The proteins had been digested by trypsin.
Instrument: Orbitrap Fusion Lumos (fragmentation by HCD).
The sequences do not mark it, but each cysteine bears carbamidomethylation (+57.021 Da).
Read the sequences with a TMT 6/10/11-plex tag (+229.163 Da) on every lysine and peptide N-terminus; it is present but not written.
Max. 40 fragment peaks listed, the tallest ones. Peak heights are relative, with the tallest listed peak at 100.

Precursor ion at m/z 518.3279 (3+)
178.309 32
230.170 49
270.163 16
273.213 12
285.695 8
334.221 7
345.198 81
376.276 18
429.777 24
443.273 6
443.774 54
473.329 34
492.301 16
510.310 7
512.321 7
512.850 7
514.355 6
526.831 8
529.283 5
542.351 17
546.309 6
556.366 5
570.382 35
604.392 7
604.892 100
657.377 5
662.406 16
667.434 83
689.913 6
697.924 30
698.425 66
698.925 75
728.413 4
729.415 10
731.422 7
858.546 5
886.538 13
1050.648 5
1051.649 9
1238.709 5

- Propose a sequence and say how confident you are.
  1) DPSKPPPK [99%]

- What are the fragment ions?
  y1: 376.276
y2: 473.329
y3: 570.382
y3 2+: 285.695
y4: 667.434
y4 2+: 334.221
y5 2+: 512.850
y6 2+: 556.366
y7 2+: 604.892
b1: 345.198
b3: 529.283
b4: 886.538
b4 2+: 443.774
b5 2+: 492.301
a4: 858.546
p-H2O 3+: 512.321
int(PSK): 542.351
intact tag: 230.170

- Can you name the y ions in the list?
  y1, y2, y3, y4, y5, y6 and y7.

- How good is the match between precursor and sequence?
  theoretical_mz=518.3270; error=+1.6 ppm.

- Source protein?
  Peptidyl-prolyl cis-trans isomerase CYP26-2, chloroplastic (CYP26-2, F4HTT6), residues 201 to 208 (shared; other genes: 3).